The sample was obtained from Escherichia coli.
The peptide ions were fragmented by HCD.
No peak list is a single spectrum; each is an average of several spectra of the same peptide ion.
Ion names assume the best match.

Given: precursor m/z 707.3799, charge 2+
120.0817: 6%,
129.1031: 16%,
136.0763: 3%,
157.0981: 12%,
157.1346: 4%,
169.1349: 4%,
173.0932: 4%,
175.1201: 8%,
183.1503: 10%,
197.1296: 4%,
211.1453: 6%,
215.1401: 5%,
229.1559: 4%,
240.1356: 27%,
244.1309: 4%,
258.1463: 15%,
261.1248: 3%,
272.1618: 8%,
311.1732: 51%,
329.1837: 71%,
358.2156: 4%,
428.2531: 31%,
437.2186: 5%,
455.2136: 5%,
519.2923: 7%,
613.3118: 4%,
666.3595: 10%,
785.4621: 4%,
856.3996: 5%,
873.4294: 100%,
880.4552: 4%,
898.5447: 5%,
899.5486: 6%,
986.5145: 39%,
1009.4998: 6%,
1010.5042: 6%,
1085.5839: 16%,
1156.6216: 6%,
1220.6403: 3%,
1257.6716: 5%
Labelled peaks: [(175.1201, "y1"), (613.3118, "y5"), (873.4294, "y7"), (437.2186, "y7++"), (986.5145, "y8"), (1085.5839, "y9"), (1156.6216, "y10"), (1257.6716, "y11"), (157.0981, "b1"), (258.1463, "b2"), (329.1837, "b3"), (428.2531, "b4"), (856.3996, "y7-NH3"), (240.1356, "b2-H2O"), (311.1732, "b3-H2O"), (129.1031, "a1"), (173.0932, "TA internal"), (183.1503, "IP-CO internal"), (211.1453, "IP internal"), (261.1248, "PY internal"), (272.1618, "TAV internal"), (120.0817, "imm. F"), (136.0763, "imm. Y")]
First choice: (carb)-ITAVIPYFGYAR
How sure: almost certain, 99%
Bonds covered: 7 of 11 | Residues the ladder does not order: P6-Y7, F8-A11